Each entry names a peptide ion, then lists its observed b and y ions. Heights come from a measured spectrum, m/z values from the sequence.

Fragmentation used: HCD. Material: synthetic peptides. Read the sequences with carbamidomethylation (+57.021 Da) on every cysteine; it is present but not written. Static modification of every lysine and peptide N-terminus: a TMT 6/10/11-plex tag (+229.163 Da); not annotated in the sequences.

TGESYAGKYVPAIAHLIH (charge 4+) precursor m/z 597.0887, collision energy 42
    626.851: 100 [b8^2]
    604.314: 70 [b4]
    156.077: 55 [y1]
    517.282: 36 [b3]
    708.382: 34 [b9^2]
    767.377: 25 [b5]
    269.161: 17 [y2]
    757.916: 12 [b10^2]
    519.304: 9 [y4]
    871.515: 9 [y8]
    382.245: 8 [y3]
    388.239: 8 [b2]
    590.341: 8 [y5]
    331.218: 7 [b1]
    436.261: 7 [y8^2]
    260.156: 4 [y4^2]
    703.425: 4 [y6]
    841.961: 4 [b12^2]
    235.147: 3 [y6^3]
    295.674: 3 [y5^2]
    774.462: 3 [y7]
    838.414: 3 [b6]
    895.436: 3 [b7]
    352.216: 2 [y6^2]
    934.022: 1 [b14^2]

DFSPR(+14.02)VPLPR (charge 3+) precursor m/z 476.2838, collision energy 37
    482.309: 100 [y4]
    579.298: 48 [b3]
    175.119: 34 [y1]
    345.197: 28 [b1]
    541.827: 27 [y9^2]
    423.737: 23 [b5^2]
    581.377: 23 [y5]
    272.172: 21 [y2]
    578.340: 20 [b8^2]
    492.266: 19 [b2]
    241.658: 13 [y4^2]
    473.271: 12 [b6^2]
    521.798: 9 [b7^2]
    424.777: 7 [y7^2]
    385.256: 6 [y3]
    468.293: 3 [y8^2]

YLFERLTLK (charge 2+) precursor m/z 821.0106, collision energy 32
    376.276: 100 [y1]
    393.234: 56 [b1]
    506.318: 49 [b2]
    430.300: 47 [y5^2]
    782.429: 38 [b4]
    703.492: 37 [y4]
    859.593: 29 [y5]
    1248.788: 28 [y8]
    489.360: 26 [y2]
    1265.745: 22 [b8]
    938.530: 21 [b5]
    590.407: 20 [y3]
    1135.704: 19 [y7]
    653.386: 17 [b3]
    633.376: 16 [b8^2]
    494.821: 10 [y6^2]
    568.355: 10 [y7^2]
    988.635: 9 [y6]
    576.834: 8 [b7^2]
    1152.661: 7 [b7]

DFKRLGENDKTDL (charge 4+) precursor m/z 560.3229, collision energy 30
    511.952: 100 [b9^3]
    695.380: 93 [y10^2]
    435.596: 33 [b7^3]
    345.197: 31 [b1]
    632.031: 31 [y12^3]
    473.610: 18 [b8^3]
    705.434: 15 [y4]
    247.129: 13 [y2]
    335.880: 11 [b4^3]
    631.038: 9 [b10^3]
    132.102: 8 [y1]
    425.265: 8 [b3^2]
    664.721: 8 [b11^3]
    767.425: 7 [b9^2]
    934.504: 5 [y6]
    348.177: 4 [y3]
    703.063: 4 [b12^3]
    820.461: 4 [y5]
    392.582: 2 [b6^3]
    583.009: 2 [y11^3]
    652.890: 2 [b7^2]
    373.574: 1 [b5^3]

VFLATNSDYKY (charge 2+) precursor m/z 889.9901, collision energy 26
    799.453: 100 [b10^2]
    702.402: 97 [y3]
    1077.578: 73 [b8]
    1450.742: 73 [y10]
    329.239: 67 [b1]
    1190.589: 59 [y8]
    589.391: 58 [b3]
    1119.552: 49 [y7]
    660.428: 46 [b4]
    476.307: 45 [b2]
    1303.673: 30 [y9]
    1018.504: 26 [y6]
    761.476: 22 [b5]
    904.461: 22 [y5]
    539.339: 17 [y2]
    875.519: 17 [b6]
    817.429: 10 [y4]
    1240.641: 10 [b9]
    725.874: 3 [y10^2]

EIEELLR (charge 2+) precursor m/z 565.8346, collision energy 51
    175.119: 100 [y1]
    601.339: 88 [b3]
    359.213: 81 [b1]
    472.297: 48 [b2]
    730.382: 42 [b4]
    401.287: 13 [y3]
    530.330: 11 [y4]
    288.203: 10 [y2]
    772.456: 7 [y6]
    659.372: 4 [y5]
    843.466: 2 [b5]

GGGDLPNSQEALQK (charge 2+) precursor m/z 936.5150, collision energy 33
    516.262: 100 [b4]
    629.346: 38 [b5]
    1243.684: 32 [y9]
    376.276: 27 [y1]
    1356.768: 24 [y10]
    504.334: 21 [y2]
    688.456: 18 [y4]
    617.418: 13 [y3]
    817.498: 10 [y5]
    1255.612: 10 [b11]
    1184.574: 9 [b10]
    840.441: 8 [b7]
    1368.696: 7 [b12]
    1032.589: 6 [y7]
    945.557: 5 [y6]
    1055.532: 5 [b9]
    287.192: 4 [b1]
    1146.632: 4 [y8]
    1496.754: 4 [b13]
    401.235: 3 [b3]
    726.398: 3 [b6]
    344.213: 2 [b2]
    622.346: 1 [y9^2]

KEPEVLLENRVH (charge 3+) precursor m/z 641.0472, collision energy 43
    471.787: 100 [b4^2]
    156.077: 95 [y1]
    521.321: 52 [b5^2]
    577.863: 40 [b6^2]
    358.739: 36 [b2^2]
    525.289: 22 [y4]
    294.218: 17 [b1^2]
    255.145: 13 [y2]
    407.265: 12 [b3^2]
    587.428: 12 [b1]
    1205.664: 11 [y10]
    767.416: 10 [y6]
    634.405: 9 [b7^2]
    716.471: 9 [b2]
    654.332: 8 [y5]
    880.500: 8 [y7]
    942.566: 7 [b4]
    979.568: 6 [y8]
    411.246: 5 [y3]
    698.926: 5 [b8^2]
    755.948: 5 [b9^2]
    1041.635: 4 [b5]
    1154.719: 3 [b6]
    1334.706: 2 [y11]

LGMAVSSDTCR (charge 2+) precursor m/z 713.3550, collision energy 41
    436.197: 100 [y3]
    602.353: 75 [b4]
    175.119: 70 [y1]
    531.316: 47 [b3]
    400.276: 41 [b2]
    343.254: 28 [b1]
    701.422: 27 [b5]
    1083.456: 24 [y10]
    990.513: 19 [b8]
    788.454: 13 [b6]
    335.150: 12 [y2]
    725.288: 9 [y6]
    824.357: 8 [y7]
    895.394: 8 [y8]
    551.224: 6 [y4]
    638.256: 6 [y5]
    1026.434: 4 [y9]
    875.486: 3 [b7]

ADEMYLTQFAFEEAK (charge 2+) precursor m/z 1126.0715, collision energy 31
    416.234: 100 [b2]
    376.276: 88 [y1]
    447.313: 88 [y2]
    839.381: 68 [b5]
    545.277: 67 [b3]
    676.317: 62 [b4]
    952.465: 59 [b6]
    576.355: 53 [y3]
    705.398: 43 [y4]
    923.504: 42 [y6]
    1070.572: 42 [y7]
    852.466: 37 [y5]
    301.207: 31 [b1]
    1053.512: 25 [b7]
    1181.571: 24 [b8]
    1198.631: 19 [y8]
    1299.678: 19 [y9]
    1412.762: 12 [y10]

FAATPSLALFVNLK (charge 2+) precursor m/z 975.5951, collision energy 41
    519.313: 100 [b3]
    448.276: 92 [b2]
    620.361: 74 [b4]
    377.239: 71 [b1]
    376.276: 48 [y1]
    603.403: 40 [y3]
    489.360: 28 [y2]
    988.567: 25 [b8]
    702.471: 21 [y4]
    804.445: 20 [b6]
    849.540: 18 [y5]
    917.529: 15 [b7]
    1101.651: 13 [b9]
    962.624: 10 [y6]
    1033.661: 7 [y7]
    1330.830: 7 [y10]
    1248.719: 4 [b10]
    1146.745: 2 [y8]
    1233.777: 2 [y9]
    1347.787: 2 [b11]
    1461.830: 1 [b12]

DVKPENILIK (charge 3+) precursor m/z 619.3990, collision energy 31
    627.877: 100 [b7^2]
    684.419: 87 [b8^2]
    571.335: 76 [b6^2]
    602.444: 75 [y3]
    514.313: 61 [b5^2]
    489.360: 60 [y2]
    401.265: 54 [b3^2]
    376.276: 51 [y1]
    756.500: 40 [y9^2]
    1055.666: 40 [y7]
    740.961: 33 [b9^2]
    829.571: 30 [y5]
    345.197: 23 [b1]
    715.528: 19 [y4]
    706.966: 13 [y8^2]
    444.266: 12 [b2]
    801.523: 8 [b3]
    449.792: 6 [b4^2]
    528.337: 4 [y7^2]

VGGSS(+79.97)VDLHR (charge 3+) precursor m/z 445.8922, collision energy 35
    540.289: 100 [y4]
    443.282: 77 [b3]
    425.262: 66 [y3]
    312.178: 49 [y2]
    175.119: 44 [y1]
    213.135: 24 [y3^2]
    386.260: 21 [b2]
    156.593: 12 [y2^2]
    329.239: 12 [b1]
    270.648: 9 [y4^2]
    530.314: 7 [b4]
    320.182: 3 [y5^2]
    639.357: 3 [y5]